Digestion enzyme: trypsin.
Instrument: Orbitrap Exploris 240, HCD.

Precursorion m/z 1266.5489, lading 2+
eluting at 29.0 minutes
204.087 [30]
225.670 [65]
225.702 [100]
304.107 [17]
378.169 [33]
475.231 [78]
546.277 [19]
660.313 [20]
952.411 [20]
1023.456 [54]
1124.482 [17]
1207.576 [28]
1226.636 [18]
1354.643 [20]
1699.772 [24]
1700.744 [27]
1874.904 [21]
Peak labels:
378.17,b3
475.23,y4
546.28,y5
660.31,y6
952.41,y8
1023.46,y9
1207.58,y11
1354.64,y12
1699.77,y15
Suggested sequence: VYDYYETDEFAIAEYNAPC(+71.04)GK
Reliability: very likely
Next best: none found
PTMs: propionamide on C19 | Molecular formula: C115H158N24O39S | Error: -0.2 ppm | Bond coverage: 9 of 20 | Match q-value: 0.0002 | Residues whose order the peaks leave open: V1-D3, Y4-E6, T7-E9, A11-I12, E14-Y15, P18-K21